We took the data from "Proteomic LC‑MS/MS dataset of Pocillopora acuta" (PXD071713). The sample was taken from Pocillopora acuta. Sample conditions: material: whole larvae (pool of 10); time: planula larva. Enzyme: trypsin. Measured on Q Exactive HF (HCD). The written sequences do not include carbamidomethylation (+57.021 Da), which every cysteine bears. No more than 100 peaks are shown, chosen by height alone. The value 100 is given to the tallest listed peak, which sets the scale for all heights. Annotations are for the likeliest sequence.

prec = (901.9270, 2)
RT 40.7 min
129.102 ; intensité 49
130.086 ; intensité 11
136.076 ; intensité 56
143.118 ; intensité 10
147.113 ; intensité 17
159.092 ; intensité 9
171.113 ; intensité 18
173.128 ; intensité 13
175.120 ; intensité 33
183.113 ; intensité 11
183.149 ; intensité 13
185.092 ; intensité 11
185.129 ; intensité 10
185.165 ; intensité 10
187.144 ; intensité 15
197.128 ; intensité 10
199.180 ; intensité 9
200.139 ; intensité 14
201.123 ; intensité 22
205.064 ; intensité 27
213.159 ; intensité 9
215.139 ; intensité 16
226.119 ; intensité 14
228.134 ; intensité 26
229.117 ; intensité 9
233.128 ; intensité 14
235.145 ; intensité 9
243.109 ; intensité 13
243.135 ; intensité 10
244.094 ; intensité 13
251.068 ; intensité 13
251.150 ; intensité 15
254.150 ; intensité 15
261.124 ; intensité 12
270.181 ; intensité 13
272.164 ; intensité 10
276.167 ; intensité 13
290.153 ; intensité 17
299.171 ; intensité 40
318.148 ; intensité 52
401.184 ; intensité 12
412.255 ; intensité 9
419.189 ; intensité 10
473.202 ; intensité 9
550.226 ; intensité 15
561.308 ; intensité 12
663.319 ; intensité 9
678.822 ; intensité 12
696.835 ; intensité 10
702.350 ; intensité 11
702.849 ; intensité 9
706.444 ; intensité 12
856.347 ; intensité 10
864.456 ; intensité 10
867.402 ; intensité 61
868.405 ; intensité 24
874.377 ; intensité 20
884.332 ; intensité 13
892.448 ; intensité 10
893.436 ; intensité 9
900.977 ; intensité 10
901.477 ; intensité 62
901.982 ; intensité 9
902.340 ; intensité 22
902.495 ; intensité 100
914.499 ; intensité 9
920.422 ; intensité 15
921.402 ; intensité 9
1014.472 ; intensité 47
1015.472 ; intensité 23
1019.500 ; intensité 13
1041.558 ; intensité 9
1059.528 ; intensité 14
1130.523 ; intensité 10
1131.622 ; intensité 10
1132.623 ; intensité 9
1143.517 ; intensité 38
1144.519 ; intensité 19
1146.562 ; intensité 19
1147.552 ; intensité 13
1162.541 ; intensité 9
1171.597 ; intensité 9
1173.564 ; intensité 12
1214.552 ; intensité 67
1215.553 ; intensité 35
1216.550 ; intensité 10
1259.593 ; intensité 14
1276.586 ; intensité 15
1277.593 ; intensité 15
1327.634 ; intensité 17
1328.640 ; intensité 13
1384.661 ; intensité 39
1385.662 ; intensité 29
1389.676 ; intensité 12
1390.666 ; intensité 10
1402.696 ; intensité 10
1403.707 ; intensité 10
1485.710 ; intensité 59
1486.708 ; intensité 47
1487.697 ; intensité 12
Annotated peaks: 1214.552 y10; 867.402 y7; 1485.710 y13; 136.076 immonium Y; 318.148 b3; 1486.708 y13 iso1; 1014.472 y8; 1384.661 y12; 1143.517 y9; 1215.553 y10 iso1; 175.120 y1; 1385.662 y12 iso1; 205.064 b2; 868.405 y7 iso1; 1015.472 y8 iso1; 1144.519 y9 iso1; 290.153 a3; 1327.634 y11; 254.150 b3-CH4SO; 1328.640 y11 iso1; 276.167 y2; 401.184 b4-H2O; 1216.550 y10 iso2
What it could be:
- M(+15.99)GITGLAEFPYAMETR	99%
PTMs: oxidation on M1
Chemical formula: C79H123N19O25S2
Calculated monoisotopic mass: 1801.8379 Da
Mass error: +0.9 ppm
Measured neutral mass: 1801.839 Da